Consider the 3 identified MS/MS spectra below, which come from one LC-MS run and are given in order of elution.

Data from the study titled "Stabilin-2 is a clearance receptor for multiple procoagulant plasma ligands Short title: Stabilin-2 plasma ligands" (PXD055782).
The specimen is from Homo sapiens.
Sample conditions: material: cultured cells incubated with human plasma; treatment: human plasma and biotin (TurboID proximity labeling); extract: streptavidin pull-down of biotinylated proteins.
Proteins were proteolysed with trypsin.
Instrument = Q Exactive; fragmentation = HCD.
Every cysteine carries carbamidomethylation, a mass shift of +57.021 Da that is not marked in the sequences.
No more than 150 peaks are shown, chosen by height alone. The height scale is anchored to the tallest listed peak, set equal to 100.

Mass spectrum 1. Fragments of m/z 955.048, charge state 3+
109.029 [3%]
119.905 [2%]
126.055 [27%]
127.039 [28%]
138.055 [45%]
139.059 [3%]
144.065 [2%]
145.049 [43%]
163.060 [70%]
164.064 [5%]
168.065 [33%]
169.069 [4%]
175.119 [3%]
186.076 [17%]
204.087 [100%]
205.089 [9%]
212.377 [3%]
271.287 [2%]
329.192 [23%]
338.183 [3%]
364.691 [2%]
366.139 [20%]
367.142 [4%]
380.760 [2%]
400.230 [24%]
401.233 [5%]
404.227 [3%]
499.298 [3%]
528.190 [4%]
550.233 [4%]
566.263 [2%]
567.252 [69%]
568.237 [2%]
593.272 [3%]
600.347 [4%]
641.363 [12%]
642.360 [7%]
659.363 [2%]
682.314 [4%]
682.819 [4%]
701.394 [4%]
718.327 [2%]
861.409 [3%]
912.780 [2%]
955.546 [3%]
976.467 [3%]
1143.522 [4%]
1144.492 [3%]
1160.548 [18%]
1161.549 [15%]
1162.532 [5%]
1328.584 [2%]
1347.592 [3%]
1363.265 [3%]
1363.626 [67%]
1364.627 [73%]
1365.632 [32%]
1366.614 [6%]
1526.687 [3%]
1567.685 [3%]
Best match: NAN(HexNAc2Hex8)CTTVAPGR, highly likely, 90%
Mods: an N-glycan of composition HexNAc2Hex8 on N3
Neutral mass: 2862.122 Da
Ions assigned:
| m/z | ion |
|---|---|
| 138.055 | oxonium HexNAc fragment |
| 139.059 | oxonium HexNAc fragment M+1 |
| 144.065 | oxonium HexNAc fragment |
| 168.065 | oxonium HexNAc-2H2O |
| 169.069 | oxonium HexNAc-2H2O M+1 |
| 175.119 | y1 |
| 186.076 | oxonium HexNAc-H2O |
| 204.087 | oxonium HexNAc |
| 205.089 | oxonium HexNAc M+1 |
| 329.192 | y3 |
| 366.139 | oxonium HexHexNAc |
| 367.142 | oxonium HexHexNAc M+1 |
| 400.230 | y4 |
| 401.233 | y4 M+1 |
| 499.298 | y5 |
| 528.190 | oxonium Hex2HexNAc |
| 600.347 | y6 |
| 682.314 | Y1++ |
| 682.819 | Y1++ M+1 |
| 701.394 | y7 |
| 1160.548 | Y0 |
| 1161.549 | Y0 M+1 |
| 1363.626 | Y1 |
| 1364.627 | Y1 M+1 |
| 1365.632 | Y1 M+2 |

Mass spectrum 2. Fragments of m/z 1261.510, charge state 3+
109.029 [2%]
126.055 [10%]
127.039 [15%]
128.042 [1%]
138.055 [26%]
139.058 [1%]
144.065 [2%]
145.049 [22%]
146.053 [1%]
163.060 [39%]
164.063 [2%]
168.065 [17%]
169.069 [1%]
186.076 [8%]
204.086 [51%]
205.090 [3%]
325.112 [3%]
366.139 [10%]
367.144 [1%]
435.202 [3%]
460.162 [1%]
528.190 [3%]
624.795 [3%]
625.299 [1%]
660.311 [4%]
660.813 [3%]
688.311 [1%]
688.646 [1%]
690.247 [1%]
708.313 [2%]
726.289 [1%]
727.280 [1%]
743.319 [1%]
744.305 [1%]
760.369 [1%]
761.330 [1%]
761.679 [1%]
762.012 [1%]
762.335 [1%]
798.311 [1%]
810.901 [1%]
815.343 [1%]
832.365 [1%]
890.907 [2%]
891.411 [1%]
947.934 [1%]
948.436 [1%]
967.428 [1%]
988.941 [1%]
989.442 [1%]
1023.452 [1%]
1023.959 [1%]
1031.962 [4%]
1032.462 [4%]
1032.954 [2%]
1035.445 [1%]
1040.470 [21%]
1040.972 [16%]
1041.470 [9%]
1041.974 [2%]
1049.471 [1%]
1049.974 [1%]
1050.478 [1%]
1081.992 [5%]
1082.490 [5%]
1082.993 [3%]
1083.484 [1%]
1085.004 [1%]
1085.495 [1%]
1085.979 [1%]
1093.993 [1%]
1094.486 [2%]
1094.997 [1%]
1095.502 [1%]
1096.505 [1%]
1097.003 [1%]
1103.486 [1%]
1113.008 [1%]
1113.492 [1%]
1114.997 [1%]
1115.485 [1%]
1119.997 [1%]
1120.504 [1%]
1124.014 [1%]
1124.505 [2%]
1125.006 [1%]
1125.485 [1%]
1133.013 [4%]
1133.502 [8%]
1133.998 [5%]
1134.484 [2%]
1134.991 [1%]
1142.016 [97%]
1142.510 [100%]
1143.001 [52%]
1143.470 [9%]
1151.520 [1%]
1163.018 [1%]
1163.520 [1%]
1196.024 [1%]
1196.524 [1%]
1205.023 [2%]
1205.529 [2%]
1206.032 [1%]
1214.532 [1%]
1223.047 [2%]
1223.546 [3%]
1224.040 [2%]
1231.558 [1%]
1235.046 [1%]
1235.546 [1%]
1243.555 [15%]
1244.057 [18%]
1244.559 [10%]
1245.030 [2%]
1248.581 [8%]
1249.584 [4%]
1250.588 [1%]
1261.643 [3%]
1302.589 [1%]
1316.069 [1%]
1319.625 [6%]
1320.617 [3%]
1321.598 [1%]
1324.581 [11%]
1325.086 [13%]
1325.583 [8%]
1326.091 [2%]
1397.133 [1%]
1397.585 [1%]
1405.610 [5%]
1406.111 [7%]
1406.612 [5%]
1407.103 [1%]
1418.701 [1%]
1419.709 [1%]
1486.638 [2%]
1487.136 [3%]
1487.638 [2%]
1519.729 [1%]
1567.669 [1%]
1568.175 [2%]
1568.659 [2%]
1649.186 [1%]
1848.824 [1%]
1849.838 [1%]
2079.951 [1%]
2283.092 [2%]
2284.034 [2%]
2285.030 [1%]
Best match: NAN(HexNAc2Hex8)CTTVAPGRTECICQK, highly likely, 90%
Mods: an N-glycan of composition HexNAc2Hex8 on N3
Neutral mass: 3781.508 Da
Ions assigned:
| m/z | ion |
|---|---|
| 138.055 | oxonium HexNAc fragment |
| 139.058 | oxonium HexNAc fragment M+1 |
| 144.065 | oxonium HexNAc fragment |
| 168.065 | oxonium HexNAc-2H2O |
| 169.069 | oxonium HexNAc-2H2O M+1 |
| 186.076 | oxonium HexNAc-H2O |
| 204.086 | oxonium HexNAc |
| 205.090 | oxonium HexNAc M+1 |
| 366.139 | oxonium HexHexNAc |
| 367.144 | oxonium HexHexNAc M+1 |
| 435.202 | y3 |
| 460.162 | b4 |
| 528.190 | oxonium Hex2HexNAc |
| 624.795 | y10++ |
| 625.299 | y10++ M+1 |
| 660.311 | y11++ |
| 660.813 | y11++ M+1 |
| 708.313 | y5 |
| 743.319 | b7-H2O |
| 744.305 | b7-NH3 |
| 761.330 | b7 |
| 762.335 | b7 M+1 |
| 815.343 | b8-NH3 |
| 890.907 | y15++ |
| 891.411 | y15++ M+1 |
| 947.934 | y16++ |
| 948.436 | y16++ M+1 |
| 1040.470 | Y0++ |
| 1040.972 | Y0++ M+1 |
| 1041.470 | Y0++ M+2 |
| 1041.974 | Y0++ M+3 |
| 1124.505 | b11-H2O |
| 1133.502 | y9-H2O |
| 1134.484 | y9-NH3 |
| 1142.016 | Y1++ |
| 1142.510 | Y1++ M+1 |
| 1151.520 | y9 |
| 1243.555 | Y2++ |
| 1244.057 | Y2++ M+1 |
| 1244.559 | Y2++ M+2 |
| 1248.581 | y10 |
| 1249.584 | y10 M+1 |
| 1250.588 | y10 M+2 |
| 1302.589 | y11-NH3 |
| 1319.625 | y11 |
| 1324.581 | Y3++ |
| 1325.086 | Y3++ M+1 |
| 1325.583 | Y3++ M+2 |
| 1326.091 | Y3++ M+3 |
| 1405.610 | Y4++ |
| 1406.111 | Y4++ M+1 |
| 1406.612 | Y4++ M+2 |
| 1407.103 | Y4++ M+3 |
| 1486.638 | Y5++ |
| 1487.136 | Y5++ M+1 |
| 1487.638 | Y5++ M+2 |
| 2079.951 | Y0 |

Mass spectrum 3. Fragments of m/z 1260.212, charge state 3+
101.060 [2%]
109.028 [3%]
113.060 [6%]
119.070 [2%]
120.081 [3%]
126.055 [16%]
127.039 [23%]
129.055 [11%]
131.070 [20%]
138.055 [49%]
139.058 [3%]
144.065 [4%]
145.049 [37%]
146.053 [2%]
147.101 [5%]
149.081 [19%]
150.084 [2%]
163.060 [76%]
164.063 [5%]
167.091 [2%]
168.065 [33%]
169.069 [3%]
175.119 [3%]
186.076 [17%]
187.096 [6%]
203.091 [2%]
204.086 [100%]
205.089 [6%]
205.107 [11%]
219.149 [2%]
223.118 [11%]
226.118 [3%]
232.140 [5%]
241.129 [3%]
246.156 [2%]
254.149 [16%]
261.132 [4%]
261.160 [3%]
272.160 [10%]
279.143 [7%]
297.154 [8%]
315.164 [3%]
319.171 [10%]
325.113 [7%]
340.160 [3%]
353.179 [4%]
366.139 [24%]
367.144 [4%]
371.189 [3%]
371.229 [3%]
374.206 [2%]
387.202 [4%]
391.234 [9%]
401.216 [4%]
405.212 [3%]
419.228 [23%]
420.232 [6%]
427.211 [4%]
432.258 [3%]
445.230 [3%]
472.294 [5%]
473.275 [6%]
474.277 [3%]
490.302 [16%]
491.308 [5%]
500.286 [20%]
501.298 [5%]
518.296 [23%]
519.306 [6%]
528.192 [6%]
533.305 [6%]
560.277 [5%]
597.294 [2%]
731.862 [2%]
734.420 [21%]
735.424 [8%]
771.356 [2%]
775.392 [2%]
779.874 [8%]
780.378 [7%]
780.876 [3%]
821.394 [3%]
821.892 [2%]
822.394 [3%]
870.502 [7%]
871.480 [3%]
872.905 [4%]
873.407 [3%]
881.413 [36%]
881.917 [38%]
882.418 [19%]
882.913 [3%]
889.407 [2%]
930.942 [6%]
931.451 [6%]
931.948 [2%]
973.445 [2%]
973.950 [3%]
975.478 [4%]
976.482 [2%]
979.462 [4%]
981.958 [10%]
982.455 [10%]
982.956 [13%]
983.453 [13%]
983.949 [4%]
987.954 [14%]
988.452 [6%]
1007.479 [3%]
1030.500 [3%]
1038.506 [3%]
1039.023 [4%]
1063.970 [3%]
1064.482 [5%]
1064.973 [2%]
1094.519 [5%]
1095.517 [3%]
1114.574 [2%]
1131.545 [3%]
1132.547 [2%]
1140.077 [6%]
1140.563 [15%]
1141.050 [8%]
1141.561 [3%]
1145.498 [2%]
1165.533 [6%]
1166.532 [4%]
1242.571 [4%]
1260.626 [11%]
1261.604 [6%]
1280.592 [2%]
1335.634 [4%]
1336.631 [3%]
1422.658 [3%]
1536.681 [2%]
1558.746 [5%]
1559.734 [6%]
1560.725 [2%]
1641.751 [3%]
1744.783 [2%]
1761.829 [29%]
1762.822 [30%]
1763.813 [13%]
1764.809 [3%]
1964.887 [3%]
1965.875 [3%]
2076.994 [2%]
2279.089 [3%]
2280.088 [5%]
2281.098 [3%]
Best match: GTLFVPQNSGLGEN(HexNAc2Hex8)ETLSGR, highly likely, 90%
Mods: an N-glycan of composition HexNAc2Hex8 on N14
Neutral mass: 3777.614 Da
Ions assigned:
| m/z | ion |
|---|---|
| 120.081 | Imm-F |
| 138.055 | oxonium HexNAc fragment |
| 139.058 | oxonium HexNAc fragment M+1 |
| 144.065 | oxonium HexNAc fragment |
| 168.065 | oxonium HexNAc-2H2O |
| 169.069 | oxonium HexNAc-2H2O M+1 |
| 175.119 | y1 |
| 186.076 | oxonium HexNAc-H2O |
| 204.086 | oxonium HexNAc |
| 205.089 | oxonium HexNAc M+1 |
| 232.140 | y2 |
| 254.149 | b3-H2O |
| 272.160 | b3 |
| 315.164 | int SGLG |
| 319.171 | y3 |
| 340.160 | int PQN |
| 366.139 | oxonium HexHexNAc |
| 367.144 | oxonium HexHexNAc M+1 |
| 391.234 | a4 |
| 401.216 | b4-H2O |
| 419.228 | b4 |
| 420.232 | b4 M+1 |
| 432.258 | y4 |
| 490.302 | a5 |
| 491.308 | a5 M+1 |
| 500.286 | b5-H2O |
| 518.296 | b5 |
| 528.192 | oxonium Hex2HexNAc |
| 533.305 | y5 |
| 597.294 | int PQNSGL |
| 771.356 | y15-NH3++ |
| 779.874 | y15++ |
| 780.378 | y15++ M+1 |
| 780.876 | y15++ M+2 |
| 1038.506 | Y0++ |
| 1114.574 | b11 |
| 1558.746 | y15 |
| 2279.089 | Y1 |
| 2280.088 | Y1 M+1 |
| 2281.098 | Y1 M+2 |